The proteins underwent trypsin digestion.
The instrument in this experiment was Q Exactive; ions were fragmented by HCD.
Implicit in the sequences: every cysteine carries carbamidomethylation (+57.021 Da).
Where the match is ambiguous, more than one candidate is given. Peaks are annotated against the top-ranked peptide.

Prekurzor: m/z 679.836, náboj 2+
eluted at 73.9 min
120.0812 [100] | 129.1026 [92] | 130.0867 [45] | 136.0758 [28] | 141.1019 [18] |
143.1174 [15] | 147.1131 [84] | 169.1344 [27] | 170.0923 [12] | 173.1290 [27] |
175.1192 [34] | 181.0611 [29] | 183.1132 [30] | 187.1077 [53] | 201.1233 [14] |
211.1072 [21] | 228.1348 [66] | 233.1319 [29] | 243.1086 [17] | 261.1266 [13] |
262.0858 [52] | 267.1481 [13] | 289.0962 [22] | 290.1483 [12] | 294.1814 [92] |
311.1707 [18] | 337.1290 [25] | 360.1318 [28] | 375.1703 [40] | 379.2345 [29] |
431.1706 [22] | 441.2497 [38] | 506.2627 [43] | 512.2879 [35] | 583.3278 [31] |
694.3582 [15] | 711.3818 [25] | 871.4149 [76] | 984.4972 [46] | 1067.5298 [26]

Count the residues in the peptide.
Peptide length = 11 residues.

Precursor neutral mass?
Take the m/z, subtract 1.00728, multiply what remains by 2, and you get 1357.657 Da.

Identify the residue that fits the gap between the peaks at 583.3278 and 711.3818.
The distance between the peaks is 128.0540, which fits the residue mass of glutamine (Q), 128.0586.

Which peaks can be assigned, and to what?
120.0812 → imm. F
129.1026 → y1-H2O
130.0867 → y1-NH3
147.1131 → y1
211.1072 → b2-NH3
228.1348 → b2
233.1319 → internal M[Oxidation]I-CO
261.1266 → internal M[Oxidation]I
262.0858 → internal NM[Oxidation]
289.0962 → internal CQ
290.1483 → internal AAF
294.1814 → y2
311.1707 → b3-CH4SO
360.1318 → internal CQA
375.1703 → b3
431.1706 → internal CQAA
441.2497 → y3
512.2879 → y4
583.3278 → y5
694.3582 → y6-NH3
711.3818 → y6
871.4149 → y7
984.4972 → y8
1067.5298 → y9-CH4SO

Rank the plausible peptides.
1. INM[Oxidation]ICQAAFFK 99%

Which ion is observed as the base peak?
m/z 120.0812 corresponds to imm. F, i.e. the immonium ion of phenylalanine.

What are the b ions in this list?
b2 and b3.